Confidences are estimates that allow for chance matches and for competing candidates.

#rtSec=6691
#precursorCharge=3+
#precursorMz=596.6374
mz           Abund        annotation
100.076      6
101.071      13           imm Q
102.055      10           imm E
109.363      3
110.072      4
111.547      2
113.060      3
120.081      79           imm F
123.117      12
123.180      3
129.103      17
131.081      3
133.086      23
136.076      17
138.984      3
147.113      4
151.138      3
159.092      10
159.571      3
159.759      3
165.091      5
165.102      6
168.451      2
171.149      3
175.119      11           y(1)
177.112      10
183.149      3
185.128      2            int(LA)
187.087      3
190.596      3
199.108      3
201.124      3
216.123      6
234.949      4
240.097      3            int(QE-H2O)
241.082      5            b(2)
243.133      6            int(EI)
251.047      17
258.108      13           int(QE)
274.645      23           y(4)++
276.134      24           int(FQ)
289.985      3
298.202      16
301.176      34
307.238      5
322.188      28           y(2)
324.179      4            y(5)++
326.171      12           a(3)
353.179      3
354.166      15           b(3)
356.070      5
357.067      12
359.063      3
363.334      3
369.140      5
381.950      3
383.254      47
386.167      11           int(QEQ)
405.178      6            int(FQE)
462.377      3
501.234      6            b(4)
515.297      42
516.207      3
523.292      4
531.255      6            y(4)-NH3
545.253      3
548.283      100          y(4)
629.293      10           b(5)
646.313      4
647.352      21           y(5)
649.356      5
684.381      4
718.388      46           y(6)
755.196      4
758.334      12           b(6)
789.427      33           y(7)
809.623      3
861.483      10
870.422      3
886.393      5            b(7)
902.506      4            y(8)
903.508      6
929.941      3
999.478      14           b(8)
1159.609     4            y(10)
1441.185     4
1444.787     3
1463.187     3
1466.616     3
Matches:
1) (pyro)-QEIFQEQLAAVPEFR 99%
Mods: cyclisation to pyroglutamate on the N-terminus
Formula: C82H122N20O25
Monoisotopic mass: 1786.8890 Da
Intensity explained: 55%
Bonds covered: 12 of 14

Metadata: The sample was taken from Homo sapiens. Proteolytic enzyme: trypsin. The fragments were produced by HCD.